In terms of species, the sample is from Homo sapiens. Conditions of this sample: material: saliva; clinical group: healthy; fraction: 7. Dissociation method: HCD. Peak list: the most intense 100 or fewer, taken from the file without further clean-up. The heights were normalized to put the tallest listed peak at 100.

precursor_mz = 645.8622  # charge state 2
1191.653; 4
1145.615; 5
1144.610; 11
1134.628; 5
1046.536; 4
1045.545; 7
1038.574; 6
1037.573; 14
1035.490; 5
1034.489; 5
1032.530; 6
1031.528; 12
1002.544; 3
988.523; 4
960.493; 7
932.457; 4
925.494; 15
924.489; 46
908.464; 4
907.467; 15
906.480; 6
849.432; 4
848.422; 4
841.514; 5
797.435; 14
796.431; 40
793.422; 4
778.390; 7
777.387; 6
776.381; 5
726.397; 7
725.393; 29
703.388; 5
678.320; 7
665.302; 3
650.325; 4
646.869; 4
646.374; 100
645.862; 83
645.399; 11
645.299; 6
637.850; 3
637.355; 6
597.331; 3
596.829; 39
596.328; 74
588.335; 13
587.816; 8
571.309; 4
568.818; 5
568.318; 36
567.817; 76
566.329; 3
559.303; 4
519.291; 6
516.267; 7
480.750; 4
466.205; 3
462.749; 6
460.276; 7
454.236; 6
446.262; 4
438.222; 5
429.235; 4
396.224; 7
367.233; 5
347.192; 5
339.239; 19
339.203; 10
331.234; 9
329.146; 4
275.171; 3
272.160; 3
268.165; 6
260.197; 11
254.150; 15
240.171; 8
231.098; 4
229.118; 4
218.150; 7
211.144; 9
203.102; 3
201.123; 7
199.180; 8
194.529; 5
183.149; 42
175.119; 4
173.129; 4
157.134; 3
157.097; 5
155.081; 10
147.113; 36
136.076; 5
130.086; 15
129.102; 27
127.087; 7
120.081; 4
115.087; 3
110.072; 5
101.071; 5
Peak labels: 147.113 y1 +K, 260.197 y2 +L, 331.234 y3 +A, 460.276 y4 +E, 588.335 y5 +Q, 725.393 y6 +H, 796.431 y7 +A, 924.489 y8 +Q, 462.749 y8^2, 1037.573 y9 +I, 519.291 y9^2, 1134.628 y10 +P, 567.817 y10^2, 1191.653 y11 +G, 596.328 y11^2, 157.097 b2 +VG, 254.150 b3 +P, 367.233 b4 +I, 566.329 b6 +QA, 703.388 b7 +H, 960.493 b9 +QE, 480.750 b9^2, 1031.528 b10 +A, 516.267 b10^2, 1144.610 b11 +L, 130.086 y1-17, 571.309 y5-17, 906.480 y8-18, 907.467 y8-17, 454.236 y8-17^2, 559.303 y10-17^2, 587.816 y11-17^2, 129.102 a2, 339.239 a4, 645.862 precursor^2, 127.087 GP-28 internal, 155.081 GP internal, 183.149 PI-28 internal, 211.144 PI internal, 268.165 GPI internal, 329.146 QEA internal, 339.203 PIQ internal, 396.224 GPIQ internal, 466.205 AHQE internal, 101.071 immonium Q, 110.072 immonium H, 568.318 y10^2 iso1, 568.818 y10^2 iso2, 596.829 y11^2 iso1, 597.331 y11^2 iso2, 726.397 y6 iso1, 797.435 y7 iso1, 908.464 y8-17 iso1, 925.494 y8 iso1, 1032.530 b10 iso1, 1038.574 y9 iso1, 1145.615 b11 iso1
Candidates:
- VGPIQAHQEALK: 0.99
PTMs: none | Formula: C57H95N17O17 | Calculated monoisotopic mass: 1289.7092 Da | Precursor error: +0.5 ppm | Bond coverage: 11 of 11 | Observed mass: 1289.710 Da | Order not shown by the fragments: none